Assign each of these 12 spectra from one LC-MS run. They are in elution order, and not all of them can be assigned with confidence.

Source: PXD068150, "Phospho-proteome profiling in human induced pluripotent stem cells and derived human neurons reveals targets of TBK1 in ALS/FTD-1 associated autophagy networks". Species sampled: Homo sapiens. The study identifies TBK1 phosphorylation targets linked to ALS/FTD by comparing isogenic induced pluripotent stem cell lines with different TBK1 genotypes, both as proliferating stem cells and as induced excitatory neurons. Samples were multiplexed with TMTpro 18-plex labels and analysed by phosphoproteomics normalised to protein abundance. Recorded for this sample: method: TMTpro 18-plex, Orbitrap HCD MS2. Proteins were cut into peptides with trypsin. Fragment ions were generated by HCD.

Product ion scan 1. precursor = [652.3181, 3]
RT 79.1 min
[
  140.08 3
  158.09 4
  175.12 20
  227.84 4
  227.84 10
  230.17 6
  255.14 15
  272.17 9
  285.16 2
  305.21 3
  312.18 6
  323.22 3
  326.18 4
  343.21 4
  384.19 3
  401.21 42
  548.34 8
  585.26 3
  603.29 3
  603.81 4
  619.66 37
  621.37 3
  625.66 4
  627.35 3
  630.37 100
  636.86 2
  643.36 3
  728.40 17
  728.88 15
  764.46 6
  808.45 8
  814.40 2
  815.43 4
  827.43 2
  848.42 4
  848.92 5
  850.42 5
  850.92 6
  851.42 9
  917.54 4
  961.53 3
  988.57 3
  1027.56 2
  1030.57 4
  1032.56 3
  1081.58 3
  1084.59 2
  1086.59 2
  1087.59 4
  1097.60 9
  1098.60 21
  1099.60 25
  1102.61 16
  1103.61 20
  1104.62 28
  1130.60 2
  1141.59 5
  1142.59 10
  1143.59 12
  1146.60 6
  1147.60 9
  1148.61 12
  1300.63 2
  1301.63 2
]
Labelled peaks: 401.21 [y3+] | 619.66 [p-H3PO4+++] | 175.12 [y1+] | 728.88 [b7-H3PO4++] | 158.09 [y1-NH3+] | 384.19 [y3-NH3+] | 305.21 [intact tag] | 585.26 [y5-H3PO4+] | 636.86 [b5++]
Call: (tmtpro)-K(tmtpro)YQEDS(ph)DPER
Confidence: 90%
Theoretical neutral mass: 1953.9330 Da
Precursor error: -0.3 ppm
Bonds covered: 3 of 9
Stretches of unproven order: K1-D5, S6-D7, P8-E9

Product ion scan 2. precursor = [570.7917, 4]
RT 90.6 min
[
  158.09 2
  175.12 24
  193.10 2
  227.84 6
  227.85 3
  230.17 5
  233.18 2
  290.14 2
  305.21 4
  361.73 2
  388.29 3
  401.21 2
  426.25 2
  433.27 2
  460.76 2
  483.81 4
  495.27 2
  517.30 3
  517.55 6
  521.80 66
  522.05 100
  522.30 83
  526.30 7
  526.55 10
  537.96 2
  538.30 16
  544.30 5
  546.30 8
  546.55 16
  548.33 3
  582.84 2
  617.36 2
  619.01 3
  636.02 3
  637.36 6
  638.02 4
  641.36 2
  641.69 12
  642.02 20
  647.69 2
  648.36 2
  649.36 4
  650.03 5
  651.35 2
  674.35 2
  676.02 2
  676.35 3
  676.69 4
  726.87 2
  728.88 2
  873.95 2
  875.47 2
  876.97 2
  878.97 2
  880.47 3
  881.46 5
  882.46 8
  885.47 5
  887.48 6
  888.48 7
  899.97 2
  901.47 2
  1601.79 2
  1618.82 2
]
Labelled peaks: 175.12 [y1+] | 546.55 [p-H3PO4++++ M+1] | 546.30 [p-H3PO4++++] | 483.81 [b4++] | 305.21 [intact tag] | 548.33 [b5++] | 158.09 [y1-NH3+] | 426.25 [y4++] | 361.73 [y3++] | 433.27 [b2+] | 460.76 [y5-H3PO4++] | 290.14 [y2+] | 582.84 [b6-H3PO4++]
Call: (tmtpro)-GATK(tmtpro)ES(ph)S(ph)EK(tmtpro)DR
Confidence: 90%
Theoretical neutral mass: 2279.1381 Da
Precursor error: -0.2 ppm
Bonds covered: 7 of 10
Stretches of unproven order: G1-A2, T3-K4

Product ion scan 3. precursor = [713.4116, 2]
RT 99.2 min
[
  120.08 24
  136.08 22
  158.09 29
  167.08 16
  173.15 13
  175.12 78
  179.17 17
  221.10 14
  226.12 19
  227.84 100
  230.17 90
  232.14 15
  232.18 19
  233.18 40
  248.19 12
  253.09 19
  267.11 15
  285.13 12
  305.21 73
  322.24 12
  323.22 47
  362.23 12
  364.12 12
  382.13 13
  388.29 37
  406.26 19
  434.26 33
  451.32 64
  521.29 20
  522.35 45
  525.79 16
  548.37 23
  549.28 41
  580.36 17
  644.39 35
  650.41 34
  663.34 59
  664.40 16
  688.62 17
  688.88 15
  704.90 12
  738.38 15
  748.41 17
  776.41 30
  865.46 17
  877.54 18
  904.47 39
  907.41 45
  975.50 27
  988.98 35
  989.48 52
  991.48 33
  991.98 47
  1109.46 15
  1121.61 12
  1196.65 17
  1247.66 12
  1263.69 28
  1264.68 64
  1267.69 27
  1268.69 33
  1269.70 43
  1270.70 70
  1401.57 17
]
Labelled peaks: 305.21 [intact tag] | 451.32 [y1+] | 522.35 [y2+] | 549.28 [b2+] | 904.47 [b5+] | 650.41 [y3+] | 434.26 [b1+] | 776.41 [b4+] | 975.50 [b6+] | 521.29 [a2+] | 406.26 [a1+] | 877.54 [y5+] | 748.41 [a4+] | 704.90 [p-NH3++]
Call: (tmtpro)-EDNIQAK(tmtpro)
Confidence: 99%
Theoretical neutral mass: 1424.8120 Da
Precursor error: -2.4 ppm
Bonds covered: 5 of 6
Stretches of unproven order: N3-I4

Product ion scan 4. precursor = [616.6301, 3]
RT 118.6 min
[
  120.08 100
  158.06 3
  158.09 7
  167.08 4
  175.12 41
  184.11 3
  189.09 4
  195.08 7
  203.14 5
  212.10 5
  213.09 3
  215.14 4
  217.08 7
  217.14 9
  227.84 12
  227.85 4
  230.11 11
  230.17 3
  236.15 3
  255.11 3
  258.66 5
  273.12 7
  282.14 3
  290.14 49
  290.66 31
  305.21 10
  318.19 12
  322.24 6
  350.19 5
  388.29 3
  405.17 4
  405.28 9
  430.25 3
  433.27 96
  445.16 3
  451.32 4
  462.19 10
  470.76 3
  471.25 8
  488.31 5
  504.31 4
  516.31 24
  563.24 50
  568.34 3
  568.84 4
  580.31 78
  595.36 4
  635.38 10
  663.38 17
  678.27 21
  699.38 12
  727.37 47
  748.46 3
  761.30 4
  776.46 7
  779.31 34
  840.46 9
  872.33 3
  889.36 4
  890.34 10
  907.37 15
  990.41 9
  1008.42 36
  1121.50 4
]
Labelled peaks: 120.08 [imm F] | 433.27 [b1+] | 580.31 [b2+] | 563.24 [y5+] | 290.14 [y2+] | 727.37 [b3+] | 175.12 [y1+] | 1008.42 [y9+] | 779.31 [y7+] | 516.31 [b2-CH4SO+] | 678.27 [y6+] | 663.38 [b3-CH4SO+] | 907.37 [y8+] | 699.38 [a3+] | 230.11 [int(TQ)] | 890.34 [y8-NH3+] | 462.19 [y4+] | 305.21 [intact tag] | 840.46 [b4+] | 405.28 [a1+] | 990.41 [y9-H2O+] | 158.09 [y1-NH3+] | 273.12 [y2-NH3+] | 776.46 [b4-CH4SO+] | 217.08 [int(TD)] | 212.10 [int(TQ-H2O)] | 889.36 [y8-H2O+] | 215.14 [int(LT)] | 405.17 [y3+] | 761.30 [y7-H2O+] | 1121.50 [y10+] | 189.09 [int(TD-CO)] | 445.16 [y4-NH3+]
Call: (tmtpro)-QM(ox)FLTQTDTGDDR
Confidence: 99%
Theoretical neutral mass: 1846.8692 Da
Precursor error: -0.4 ppm
Bonds covered: 12 of 12
Stretches of unproven order: none

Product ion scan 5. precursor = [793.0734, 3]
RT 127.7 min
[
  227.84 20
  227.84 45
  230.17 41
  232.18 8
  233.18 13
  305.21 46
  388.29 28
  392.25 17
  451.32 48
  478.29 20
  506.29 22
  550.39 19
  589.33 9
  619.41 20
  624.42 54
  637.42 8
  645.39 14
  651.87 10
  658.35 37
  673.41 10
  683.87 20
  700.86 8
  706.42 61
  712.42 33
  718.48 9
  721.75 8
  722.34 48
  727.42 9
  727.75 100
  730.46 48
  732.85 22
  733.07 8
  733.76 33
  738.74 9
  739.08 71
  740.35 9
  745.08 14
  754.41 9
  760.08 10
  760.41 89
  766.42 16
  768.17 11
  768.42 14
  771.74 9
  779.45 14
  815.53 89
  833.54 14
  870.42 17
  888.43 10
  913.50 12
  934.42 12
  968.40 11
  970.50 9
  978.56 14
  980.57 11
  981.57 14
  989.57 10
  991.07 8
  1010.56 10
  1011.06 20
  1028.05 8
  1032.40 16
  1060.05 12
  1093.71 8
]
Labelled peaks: 815.53 [y5-H3PO4+] | 760.41 [p-H3PO4+++] | 624.42 [y6-H3PO4++] | 451.32 [y1+] | 722.34 [b4-H3PO4+] | 730.46 [y8-H3PO4++] | 305.21 [intact tag] | 732.85 [b7++] | 506.29 [b2+] | 478.29 [a2+] | 619.41 [y3-H3PO4+] | 683.87 [b7-H3PO4++] | 550.39 [y2+] | 392.25 [b1+] | 1032.40 [b6+] | 779.45 [y8++] | 645.39 [int(PDK(tmtpro))] | 934.42 [b6-H3PO4+] | 913.50 [y5+] | 968.40 [b6-CH4SO+] | 673.41 [y6++] | 718.48 [y4-H3PO4+] | 771.74 [p-CH4SO+++] | 589.33 [b3-CH4SO+]
Call: (tmtpro)-SNM(ox)S(ph)PDK(tmtpro)PVS(ph)VK(tmtpro)
Confidence: 99%
Theoretical neutral mass: 2376.1983 Da
Precursor error: +0.0 ppm
Bonds covered: 7 of 11
Stretches of unproven order: M3-S4, P5-D6, P8-S10

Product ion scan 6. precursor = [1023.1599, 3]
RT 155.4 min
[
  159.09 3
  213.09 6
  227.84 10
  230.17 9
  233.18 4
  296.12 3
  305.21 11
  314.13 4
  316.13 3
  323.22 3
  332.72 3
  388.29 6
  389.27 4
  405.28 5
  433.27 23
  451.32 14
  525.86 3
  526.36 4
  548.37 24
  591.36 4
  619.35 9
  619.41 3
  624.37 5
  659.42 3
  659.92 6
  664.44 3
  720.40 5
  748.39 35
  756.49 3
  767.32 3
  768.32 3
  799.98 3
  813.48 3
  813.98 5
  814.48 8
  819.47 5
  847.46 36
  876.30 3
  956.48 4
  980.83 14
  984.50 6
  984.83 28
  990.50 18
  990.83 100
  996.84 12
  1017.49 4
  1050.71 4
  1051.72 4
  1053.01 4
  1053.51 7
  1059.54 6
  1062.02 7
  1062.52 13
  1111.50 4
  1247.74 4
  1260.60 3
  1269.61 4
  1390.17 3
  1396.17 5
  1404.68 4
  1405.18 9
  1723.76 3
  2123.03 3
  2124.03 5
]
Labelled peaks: 847.46 [b4+] | 748.39 [b3+] | 433.27 [b1+] | 990.50 [p-H3PO4+++] | 451.32 [y1+] | 1062.52 [y17-H3PO4++ M+1] | 305.21 [intact tag] | 619.35 [b2+] | 1062.02 [y17-H3PO4++] | 1059.54 [b6+] | 624.37 [y9-H3PO4++] | 405.28 [a1+] | 2124.03 [y17-H3PO4+ M+1] | 819.47 [a4+] | 720.40 [a3+] | 591.36 [a2+] | 1017.49 [p-NH3+++] | 389.27 [y4++] | 314.13 [int(PDT)] | 1247.74 [y9-H3PO4+] | 664.44 [y3+] | 296.12 [int(PDT-H2O)] | 332.72 [y3++] | 159.09 [imm W] | 2123.03 [y17-H3PO4+]
Call: (tmtpro)-QWEVPDTASEC(cam)DS(ph)LNSSIGRK(tmtpro)
Confidence: 35%
Next best: (tmtpro)-QWEVPDTASEC(cam)DSLNSS(ph)IGRK(tmtpro) (confidence 30%); (tmtpro)-QWEVPDTASEC(cam)DSLNS(ph)SIGRK(tmtpro) (confidence 25%)
Too few site-determining ions to place the modification firmly.

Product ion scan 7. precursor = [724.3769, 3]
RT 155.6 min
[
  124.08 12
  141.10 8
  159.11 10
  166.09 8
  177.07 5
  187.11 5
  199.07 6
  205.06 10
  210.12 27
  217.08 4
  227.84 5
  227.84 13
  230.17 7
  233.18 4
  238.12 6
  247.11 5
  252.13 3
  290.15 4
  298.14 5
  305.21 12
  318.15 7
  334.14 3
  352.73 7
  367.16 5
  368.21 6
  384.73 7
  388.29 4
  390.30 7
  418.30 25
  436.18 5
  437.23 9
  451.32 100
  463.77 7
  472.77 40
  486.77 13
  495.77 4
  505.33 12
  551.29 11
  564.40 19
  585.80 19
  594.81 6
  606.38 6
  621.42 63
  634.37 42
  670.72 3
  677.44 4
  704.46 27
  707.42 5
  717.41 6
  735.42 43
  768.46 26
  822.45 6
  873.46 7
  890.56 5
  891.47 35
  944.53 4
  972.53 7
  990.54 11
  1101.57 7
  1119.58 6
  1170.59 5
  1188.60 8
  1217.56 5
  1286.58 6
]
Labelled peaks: 451.32 [y1+] | 621.42 [y3+] | 735.42 [b4+] | 634.37 [b3+] | 891.47 [b6-H3PO4+] | 704.46 [y4-CH4SO+] | 768.46 [y4+] | 418.30 [b1+] | 564.40 [y2+] | 305.21 [intact tag] | 505.33 [b2+] | 990.54 [b7-H3PO4+] | 205.06 [int(M(ox)G)] | 159.11 [int(SV-CO)] | 390.30 [a1+] | 318.15 [int(M(ox)GI)] | 352.73 [y4-CH4SO++] | 384.73 [y4++] | 606.38 [a3+] | 1286.58 [b9-H2O+] | 1119.58 [b8-H3PO4+] | 822.45 [b5+] | 199.07 [int(SE-H2O)] | 717.41 [b4-H2O+] | 187.11 [int(SV)] | 707.42 [a4+] | 890.56 [y6-CH4SO+] | 247.11 [int(VM(ox))] | 1217.56 [b8+] | 177.07 [int(M(ox)G-CO)] | 217.08 [int(SE)] | 334.14 [int(SVM(ox))]
Call: (tmtpro)-ISETSS(ph)VESVM(ox)GIK(tmtpro)
Confidence: 98%
Theoretical neutral mass: 2170.1089 Da
Precursor error: -0.0 ppm
Bonds covered: 10 of 13
Stretches of unproven order: S6-E8, S9-V10

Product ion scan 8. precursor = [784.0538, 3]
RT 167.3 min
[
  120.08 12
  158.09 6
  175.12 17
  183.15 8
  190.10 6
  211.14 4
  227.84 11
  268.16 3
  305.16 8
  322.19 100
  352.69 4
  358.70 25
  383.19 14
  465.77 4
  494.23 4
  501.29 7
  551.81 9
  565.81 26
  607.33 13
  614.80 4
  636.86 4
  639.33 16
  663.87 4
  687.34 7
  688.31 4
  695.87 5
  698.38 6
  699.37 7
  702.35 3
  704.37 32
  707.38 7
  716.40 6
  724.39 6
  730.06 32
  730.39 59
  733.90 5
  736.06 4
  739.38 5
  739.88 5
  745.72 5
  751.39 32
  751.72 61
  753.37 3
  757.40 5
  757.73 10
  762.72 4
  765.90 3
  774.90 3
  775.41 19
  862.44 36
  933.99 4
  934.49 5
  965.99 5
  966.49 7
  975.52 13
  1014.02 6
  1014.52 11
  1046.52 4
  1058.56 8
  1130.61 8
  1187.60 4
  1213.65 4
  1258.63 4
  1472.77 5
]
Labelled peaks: 322.19 [y2+] | 751.72 [p-H3PO4+++ M+1] | 862.44 [y8+] | 751.39 [p-H3PO4+++] | 704.37 [y6+] | 565.81 [b8-H3PO4++] | 358.70 [b4-H3PO4++] | 775.41 [y7+] | 175.12 [y1+] | 639.33 [b9-H3PO4++] | 383.19 [int(PLGD)] | 975.52 [y9+] | 120.08 [imm F] | 183.15 [int(PL-CO)] | 305.16 [y2-NH3+] | 1130.61 [b8-H3PO4+] | 1058.56 [y10-CH4SO+] | 966.49 [b16-H3PO4++ M+1] | 501.29 [b7-H3PO4++] | 687.34 [y6-NH3+] | 158.09 [y1-NH3+] | 716.40 [b4-H3PO4+] | 1472.77 [y14-CH4SO+] | 695.87 [b10-H3PO4++] | 965.99 [b16-H3PO4++] | 757.40 [y7-H2O+] | 739.88 [b11-H3PO4++ M+1] | 739.38 [b11-H3PO4++] | 762.72 [p-CH4SO+++] | 465.77 [b6-H3PO4++] | 211.14 [int(PL)] | 352.69 [y6++] | 1187.60 [y11-CH4SO+] | 494.23 [y4+] | 688.31 [b9++] | 1258.63 [y12-CH4SO+] | 614.80 [b8++] | 268.16 [int(PLG)] | 774.90 [b12-H3PO4++]
Call: (tmtpro)-S(ph)RADLTAEM(ox)ISAPLGDFR
Confidence: 98%
Theoretical neutral mass: 2349.1361 Da
Precursor error: +1.5 ppm
Bonds covered: 8 of 17
Stretches of unproven order: S1-E8, P13-L14, G15-D16

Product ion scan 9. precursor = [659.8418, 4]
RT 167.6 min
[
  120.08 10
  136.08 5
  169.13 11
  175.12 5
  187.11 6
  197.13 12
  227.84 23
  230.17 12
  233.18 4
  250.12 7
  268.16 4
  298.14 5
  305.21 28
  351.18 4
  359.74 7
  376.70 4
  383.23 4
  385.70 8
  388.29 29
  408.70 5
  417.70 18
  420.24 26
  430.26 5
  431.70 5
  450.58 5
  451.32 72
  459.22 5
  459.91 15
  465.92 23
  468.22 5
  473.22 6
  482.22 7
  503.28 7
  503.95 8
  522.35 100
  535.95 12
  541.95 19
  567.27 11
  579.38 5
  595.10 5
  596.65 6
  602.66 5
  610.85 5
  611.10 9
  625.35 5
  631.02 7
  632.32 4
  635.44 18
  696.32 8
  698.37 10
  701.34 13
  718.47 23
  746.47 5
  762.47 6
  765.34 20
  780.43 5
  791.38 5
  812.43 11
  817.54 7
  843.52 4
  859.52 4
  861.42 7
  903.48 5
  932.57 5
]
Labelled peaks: 522.35 [y2+] | 451.32 [y1+] | 305.21 [intact tag] | 420.24 [b1+] | 718.47 [y4-H3PO4+] | 765.34 [b4-H3PO4+] | 635.44 [y3+] | 567.27 [b2+] | 812.43 [b9-H3PO4++] | 698.37 [b7-H3PO4++] | 696.32 [b3+] | 503.28 [b2-CH4SO+] | 817.54 [y5-H3PO4+] | 861.42 [b9++] | 359.74 [y4-H3PO4++] | 762.47 [int(TK(tmtpro)LD)] | 932.57 [y6-H3PO4+] | 632.32 [b3-CH4SO+] | 859.52 [int(PTK(tmtpro)LD)]
Call: (tmtpro)-DM(ox)ES(ph)PTK(tmtpro)LDVT(ph)LAK(tmtpro)
Confidence: 98%
Theoretical neutral mass: 2635.3403 Da
Precursor error: -0.8 ppm
Bonds covered: 7 of 13
Stretches of unproven order: S4-D9, V10-T11

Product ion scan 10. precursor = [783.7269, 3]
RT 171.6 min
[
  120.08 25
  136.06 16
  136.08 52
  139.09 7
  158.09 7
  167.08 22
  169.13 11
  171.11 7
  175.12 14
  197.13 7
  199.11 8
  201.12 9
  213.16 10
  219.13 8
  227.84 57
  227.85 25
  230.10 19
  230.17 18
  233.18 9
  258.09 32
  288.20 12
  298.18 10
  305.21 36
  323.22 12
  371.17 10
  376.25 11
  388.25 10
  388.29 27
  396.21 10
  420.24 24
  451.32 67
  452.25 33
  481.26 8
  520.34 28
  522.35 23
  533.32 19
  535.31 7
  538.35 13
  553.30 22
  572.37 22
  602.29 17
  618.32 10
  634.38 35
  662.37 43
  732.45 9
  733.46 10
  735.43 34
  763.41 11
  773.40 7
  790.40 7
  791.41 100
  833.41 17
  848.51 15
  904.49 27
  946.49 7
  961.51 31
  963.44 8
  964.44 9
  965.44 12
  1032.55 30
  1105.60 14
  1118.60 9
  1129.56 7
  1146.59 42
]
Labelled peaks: 791.41 [b4+] | 451.32 [y1+] | 662.37 [b3+] | 1146.59 [b8+] | 305.21 [intact tag] | 735.43 [y4-H3PO4+] | 258.09 [int(PC(cam))] | 961.51 [b6+] | 1032.55 [b7+] | 520.34 [y2-H3PO4+] | 904.49 [b5+] | 420.24 [b1+] | 553.30 [y7-H3PO4++] | 533.32 [b2+] | 230.10 [int(PC(cam)-CO)] | 602.29 [y7++] | 833.41 [y4+] | 848.51 [y5-H3PO4+] | 1105.60 [y7-H3PO4+] | 763.41 [a4+] | 371.17 [int(PC(cam)L)] | 618.32 [y2+] | 1118.60 [a8+] | 171.11 [int(LG)] | 946.49 [y5+] | 773.40 [b4-H2O+] | 1129.56 [b8-NH3+]
Call: (tmtpro)-DLEELGANPC(cam)LTNS(ph)K(tmtpro)
Confidence: 98%
Theoretical neutral mass: 2348.1580 Da
Precursor error: +0.4 ppm
Bonds covered: 12 of 14
Stretches of unproven order: P9-C10, T12-N13

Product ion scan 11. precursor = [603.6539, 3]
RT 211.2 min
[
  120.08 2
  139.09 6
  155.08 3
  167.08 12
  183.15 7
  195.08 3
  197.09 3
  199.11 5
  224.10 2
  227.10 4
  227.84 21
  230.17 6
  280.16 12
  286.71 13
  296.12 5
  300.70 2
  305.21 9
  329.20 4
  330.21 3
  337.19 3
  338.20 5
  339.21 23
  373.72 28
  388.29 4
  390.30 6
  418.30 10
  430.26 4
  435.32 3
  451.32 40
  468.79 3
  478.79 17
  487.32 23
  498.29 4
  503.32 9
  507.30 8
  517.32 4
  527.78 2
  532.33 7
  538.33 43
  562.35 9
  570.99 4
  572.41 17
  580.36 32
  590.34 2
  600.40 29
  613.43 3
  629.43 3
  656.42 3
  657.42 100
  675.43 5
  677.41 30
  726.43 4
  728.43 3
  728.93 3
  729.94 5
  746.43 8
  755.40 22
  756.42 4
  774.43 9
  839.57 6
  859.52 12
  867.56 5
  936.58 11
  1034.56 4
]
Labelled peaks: 657.42 [b4-H3PO4+] | 451.32 [y1+] | 580.36 [y2+] | 677.41 [y3+] | 600.40 [b3-H3PO4+] | 373.72 [y4-H3PO4++] | 487.32 [b2-H3PO4+] | 339.21 [y3++] | 755.40 [b4+] | 478.79 [y6-H3PO4++] | 859.52 [y5-H3PO4+] | 418.30 [b1+] | 562.35 [y2-H2O+] | 305.21 [intact tag] | 746.43 [y4-H3PO4+] | 507.30 [y7-H3PO4++] | 390.30 [a1+] | 867.56 [b6-H3PO4+] | 199.11 [int(PE-CO)] | 570.99 [p-H3PO4+++] | 227.10 [int(PE)] | 1034.56 [b7-H3PO4+] | 430.26 [y5-H3PO4++] | 330.21 [y3-H2O++] | 155.08 [int(GP)] | 527.78 [y6++]
Call: (tmtpro)-LS(ph)LGPLS(ph)PEK(tmtpro)
Confidence: 99%
Theoretical neutral mass: 1807.9383 Da
Precursor error: +0.9 ppm
Bonds covered: 5 of 9
Stretches of unproven order: S2-G4, P5-S7

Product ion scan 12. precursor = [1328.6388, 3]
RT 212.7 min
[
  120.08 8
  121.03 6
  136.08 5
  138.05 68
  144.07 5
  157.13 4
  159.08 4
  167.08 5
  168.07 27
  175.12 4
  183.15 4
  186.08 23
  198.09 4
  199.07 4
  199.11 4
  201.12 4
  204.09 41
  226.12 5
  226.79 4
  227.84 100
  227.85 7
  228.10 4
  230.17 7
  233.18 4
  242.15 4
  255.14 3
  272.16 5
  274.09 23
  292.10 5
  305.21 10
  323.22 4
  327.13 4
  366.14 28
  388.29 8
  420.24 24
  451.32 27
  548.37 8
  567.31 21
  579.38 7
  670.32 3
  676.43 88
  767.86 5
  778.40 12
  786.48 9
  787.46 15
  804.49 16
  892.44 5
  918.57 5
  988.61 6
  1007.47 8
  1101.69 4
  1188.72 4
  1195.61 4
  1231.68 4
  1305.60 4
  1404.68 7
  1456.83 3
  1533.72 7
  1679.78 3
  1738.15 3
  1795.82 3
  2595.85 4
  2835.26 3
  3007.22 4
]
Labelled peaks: 676.43 [y3+] | 451.32 [y1+] | 420.24 [b1+] | 567.31 [b2+] | 804.49 [y4+] | 787.46 [y4-NH3+] | 778.40 [b4+] | 305.21 [intact tag] | 786.48 [y4-H2O+] | 1007.47 [b7+] | 120.08 [imm F] | 579.38 [y2+] | 988.61 [y6+] | 272.16 [int(SLA)] | 892.44 [b6+] | 1188.72 [y8+] | 1101.69 [y7+] | 1679.78 [b13-H3PO4+]
Call: (tmtpro)-DFPNGGDLS(ph)DVEFDSSLSNASGAESLAIQPQK(tmtpro)
Confidence: 45%
Next best: (tmtpro)-DFPNGGDLSDVEFDSSLSNAS(ph)GAESLAIQPQK(tmtpro) (confidence 10%); (tmtpro)-DFPNGGDLSDVEFDS(ph)SLSNASGAESLAIQPQK(tmtpro) (confidence 10%); (tmtpro)-DFPNGGDLSDVEFDSSLS(ph)NASGAESLAIQPQK(tmtpro) (confidence 10%)
Too few site-determining ions to place the modification firmly.